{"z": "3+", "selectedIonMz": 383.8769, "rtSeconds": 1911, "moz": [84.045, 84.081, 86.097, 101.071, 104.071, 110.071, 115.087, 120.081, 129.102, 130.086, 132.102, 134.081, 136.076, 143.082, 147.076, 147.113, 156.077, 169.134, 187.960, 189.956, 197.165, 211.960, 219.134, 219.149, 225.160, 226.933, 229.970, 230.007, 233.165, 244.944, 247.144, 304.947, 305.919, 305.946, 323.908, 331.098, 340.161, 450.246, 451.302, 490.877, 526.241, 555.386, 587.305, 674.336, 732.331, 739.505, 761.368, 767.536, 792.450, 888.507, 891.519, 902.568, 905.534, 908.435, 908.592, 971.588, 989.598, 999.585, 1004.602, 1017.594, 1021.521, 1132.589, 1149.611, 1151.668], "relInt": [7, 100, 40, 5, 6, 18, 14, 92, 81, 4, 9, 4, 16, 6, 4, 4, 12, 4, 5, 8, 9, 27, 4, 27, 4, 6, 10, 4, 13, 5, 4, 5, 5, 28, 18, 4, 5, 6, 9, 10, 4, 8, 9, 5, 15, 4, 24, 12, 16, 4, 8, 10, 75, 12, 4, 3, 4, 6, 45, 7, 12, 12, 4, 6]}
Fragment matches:
ion	m/z
y1	147.076
y3	450.246
y4	587.305
y5	674.336
y6	761.368
y7	908.435
y8	1021.521
b2-NH3	225.160
prec	1149.611
immonium Q-NH3	84.045
immonium K-NH3	84.081
immonium L/I	86.097
immonium Q	101.071
immonium H	110.071
immonium F	120.081
Proposed peptides:
  KLFSSHRFQ - 99%
PTMs: none
Formula: C53H80N16O13
Calculated monoisotopic mass: 1148.6091 Da
Precursor error: -0.2 ppm
Backbone bonds with an ion: 7 of 8
Protein: Voltage-gated hydrogen channel 1 (HVCN1, Q96D96)
Residues: 94-102
Species: Homo sapiens
Neutral mass: 1148.609 Da
Order not fixed by the main ion series: R7-F8

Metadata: Organisms in this study: Homo sapiens and Human immunodeficiency virus 1. HLA class I-peptide complexes immunoprecipitated with W6/32 from infected cells, acid-eluted, RP-HPLC pre-fractionated into odd/even pools; nanoLC C18 60 min gradient, Q Exactive HF-X DDA, HCD. Recorded for this sample: strain: CD4.221-C*12:02; material: B lymphoblastoid cells; treatment: HIV-1 NL4-3 PolV472A infection; genotype: virus Pol V472A mutant; time: 3 days post infection; extract: HLA class I peptides (W6/32 immunoprecipitation); fraction: odd fraction pool. These are peptides measured without any protease digest.